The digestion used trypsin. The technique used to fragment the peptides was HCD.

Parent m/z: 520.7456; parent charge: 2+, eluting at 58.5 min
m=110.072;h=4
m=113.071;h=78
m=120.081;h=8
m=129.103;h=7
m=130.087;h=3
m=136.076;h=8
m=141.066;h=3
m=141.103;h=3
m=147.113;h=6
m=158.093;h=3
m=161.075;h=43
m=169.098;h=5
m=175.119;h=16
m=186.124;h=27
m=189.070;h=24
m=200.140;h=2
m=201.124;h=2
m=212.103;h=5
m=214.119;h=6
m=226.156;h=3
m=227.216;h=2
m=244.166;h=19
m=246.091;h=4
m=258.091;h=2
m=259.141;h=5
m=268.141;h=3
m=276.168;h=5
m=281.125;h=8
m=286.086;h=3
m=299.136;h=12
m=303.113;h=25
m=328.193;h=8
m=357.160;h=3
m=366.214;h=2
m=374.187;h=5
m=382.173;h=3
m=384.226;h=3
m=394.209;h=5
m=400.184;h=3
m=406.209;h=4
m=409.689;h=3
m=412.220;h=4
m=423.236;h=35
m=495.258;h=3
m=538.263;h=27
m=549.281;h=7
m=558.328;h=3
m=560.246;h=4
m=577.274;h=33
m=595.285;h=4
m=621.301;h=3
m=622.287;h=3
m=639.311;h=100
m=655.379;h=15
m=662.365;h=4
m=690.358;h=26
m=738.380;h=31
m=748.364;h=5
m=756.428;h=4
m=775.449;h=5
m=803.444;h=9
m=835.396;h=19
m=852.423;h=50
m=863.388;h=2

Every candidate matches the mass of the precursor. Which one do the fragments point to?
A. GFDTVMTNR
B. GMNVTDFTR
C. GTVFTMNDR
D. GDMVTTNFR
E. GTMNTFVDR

B, that is, GMNVTDFTR. The counts of b and y ions that match are 1 for A, 9 for B, 1 for C, 1 for D and 1 for E.

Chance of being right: 0.99
Peak annotations: F immonium at 120.08, y_1-NH3+ at 158.09, a_2+ at 161.08, y_1+ at 175.12, internal NV-CO at 186.12, b_2+ at 189.07, internal VT at 201.12, internal NV at 214.12, internal MN at 246.09, y_2-NH3+ at 259.14, y_2+ at 276.17, b_3-NH3+ at 286.09, b_3+ at 303.11, y_3-NH3+ at 406.21, y_3+ at 423.24, y_4+ at 538.26, y_5-H2O+ at 621.30, y_5-NH3+ at 622.29, y_5+ at 639.31, y_6+ at 738.38, y_7-NH3+ at 835.40, y_7+ at 852.42